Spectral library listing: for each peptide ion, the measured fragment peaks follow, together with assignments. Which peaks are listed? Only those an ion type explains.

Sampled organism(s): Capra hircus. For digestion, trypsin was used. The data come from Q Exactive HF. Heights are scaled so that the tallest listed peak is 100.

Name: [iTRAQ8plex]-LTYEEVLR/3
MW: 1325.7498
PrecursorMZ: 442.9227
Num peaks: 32
102.05 15 immonium E
112.09 2 immonium R-17
136.08 100 immonium Y
158.09 7 y1-17
175.12 35 y1
185.17 3 internal-VL-28
201.12 5 internal-EV-28
213.16 2 internal-VL
229.12 3 internal-EV
231.10 2 internal-EE-28
237.12 18 internal-TY-28
241.08 3 internal-EE-18
259.09 10 internal-EE
265.12 10 internal-TY
271.18 13 y2-17
288.20 11 y2
293.11 7 internal-YE
340.15 2 internal-EEV-18
358.16 3 internal-EEV
370.24 3 y3-17
387.27 16 y3
418.29 38 b1
422.16 5 internal-YEE
491.35 2 a2
498.30 5 y4-18
501.33 21 b2-18
516.31 27 y4
519.34 8 b2
627.35 10 y5-18
645.36 31 y5
808.42 10 y6
909.47 3 y7
P(correct): 99%

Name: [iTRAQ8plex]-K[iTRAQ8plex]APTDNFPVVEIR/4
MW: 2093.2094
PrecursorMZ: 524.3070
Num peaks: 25
158.09 13 y1-17
169.13 39 internal-PV-28
175.12 27 y1
197.13 29 internal-PV
229.12 13 internal-VE
271.18 13 y2-17
288.20 50 y2
296.13 8 internal-PTD-18
296.20 11 internal-PVV
314.13 10 internal-PTD
356.72 11 y6^2
369.26 70 b1^2
404.77 91 b2^2
417.24 11 y3
425.24 15 internal-PVVE
428.18 18 internal-PTDN
499.29 6 y4-17
503.82 6 b4^2
516.31 53 y4
561.34 58 b5^2
615.38 41 y5
618.36 73 b6^2
712.44 100 y6
737.50 13 b1
808.55 7 b2
P(correct): 99%